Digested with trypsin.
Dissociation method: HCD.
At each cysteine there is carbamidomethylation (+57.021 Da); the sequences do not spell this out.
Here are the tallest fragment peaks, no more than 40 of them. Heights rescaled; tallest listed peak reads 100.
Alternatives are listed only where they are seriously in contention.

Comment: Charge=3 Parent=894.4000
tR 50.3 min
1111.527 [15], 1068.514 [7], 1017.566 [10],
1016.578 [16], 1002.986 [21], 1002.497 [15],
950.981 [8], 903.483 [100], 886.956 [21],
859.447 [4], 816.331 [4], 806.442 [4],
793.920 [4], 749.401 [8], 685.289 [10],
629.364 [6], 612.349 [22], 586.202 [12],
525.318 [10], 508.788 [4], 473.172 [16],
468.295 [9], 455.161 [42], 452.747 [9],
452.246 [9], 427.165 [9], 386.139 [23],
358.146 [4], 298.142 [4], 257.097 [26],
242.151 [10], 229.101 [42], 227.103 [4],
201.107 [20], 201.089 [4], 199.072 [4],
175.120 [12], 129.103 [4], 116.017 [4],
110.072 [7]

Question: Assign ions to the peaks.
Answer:
m/z 175.12: y1
m/z 468.30: y4
m/z 525.32: y5
m/z 612.35: y6
m/z 749.40: y7
m/z 806.44: y8
m/z 903.48: y9
m/z 452.25: y9++
m/z 1016.58: y10
m/z 508.79: y10++
m/z 629.36: y12++
m/z 793.92: y15++
m/z 886.96: y17++
m/z 950.98: y18++
m/z 201.09: int. EA
m/z 242.15: int. LQ
m/z 110.07: H immonium
m/z 452.75: y9++ isotope

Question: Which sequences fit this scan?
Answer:
#1 CLESMCQGEEAELQLPGHSGPPVR 90%

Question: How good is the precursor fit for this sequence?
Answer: Calculated m/z 894.4087 implies an error of -9.8 ppm.

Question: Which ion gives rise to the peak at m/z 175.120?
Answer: The annotation at m/z 175.120 is y1, which stands for the last residue (R), charge 1+.